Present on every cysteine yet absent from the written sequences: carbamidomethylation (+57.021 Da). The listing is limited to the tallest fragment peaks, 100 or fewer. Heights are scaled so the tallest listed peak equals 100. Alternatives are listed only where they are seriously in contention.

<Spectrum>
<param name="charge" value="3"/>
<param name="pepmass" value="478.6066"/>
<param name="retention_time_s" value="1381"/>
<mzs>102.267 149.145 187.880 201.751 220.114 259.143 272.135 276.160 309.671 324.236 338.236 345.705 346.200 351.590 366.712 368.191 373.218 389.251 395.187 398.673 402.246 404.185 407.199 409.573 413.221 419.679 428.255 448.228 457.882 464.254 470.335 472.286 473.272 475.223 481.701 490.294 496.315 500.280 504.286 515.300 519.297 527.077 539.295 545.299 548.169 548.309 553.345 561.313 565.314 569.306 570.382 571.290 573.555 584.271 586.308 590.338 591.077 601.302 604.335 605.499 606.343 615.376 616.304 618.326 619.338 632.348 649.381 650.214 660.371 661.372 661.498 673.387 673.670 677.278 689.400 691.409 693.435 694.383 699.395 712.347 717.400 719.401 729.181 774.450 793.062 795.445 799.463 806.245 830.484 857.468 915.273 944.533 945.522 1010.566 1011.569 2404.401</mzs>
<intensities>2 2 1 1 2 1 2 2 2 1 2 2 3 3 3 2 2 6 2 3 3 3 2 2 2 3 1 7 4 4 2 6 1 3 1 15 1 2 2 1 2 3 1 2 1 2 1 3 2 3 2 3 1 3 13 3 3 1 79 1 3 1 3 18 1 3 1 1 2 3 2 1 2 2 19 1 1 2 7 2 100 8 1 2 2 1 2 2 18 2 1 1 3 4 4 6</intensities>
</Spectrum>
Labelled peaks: 259.14 is y2-NH3 | 276.16 is y2 | 309.67 is b6²⁺ | 389.25 is y3 | 448.23 is int(VHPN) | 464.25 is b9-NH3²⁺ | 472.29 is y4-H2O | 473.27 is y4-NH3 | 490.29 is y4 | 504.29 is b5 | 590.34 is a6 | 601.30 is b6-NH3 | 604.34 is y5 | 618.33 is b6 | 632.35 is y11²⁺ | 699.40 is b7-H2O | 717.40 is b7 | 799.46 is y7-NH3 | 830.48 is b8 | 944.53 is b9 | 1010.57 is y9-NH3 | 1011.57 is y9-NH3 isotope
Candidates, best first:
  GLVHPNVINTITR 0.99
Modifications: none | Molecular formula: C63H108N20O18 | Theoretical neutral mass: 1432.8150 Da | Cleavages seen: 8 of 12 | Source protein: ATP-dependent RNA helicase (PDIGIT_LOCUS3886, A0A9W4U7Q8) | Position in protein: 99-111 | Observed mass: 1432.798 Da | Residues the ladder does not order: G1-L2, V3-P5, T12-R13

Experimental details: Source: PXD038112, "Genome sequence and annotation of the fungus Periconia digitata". Sample: Periconia digitata. The sample: strain: Y3 (CNCM I-4278); material: mycelium. The peptides come from proteins digested with trypsin. What were the spectra measured on? timsTOF Pro.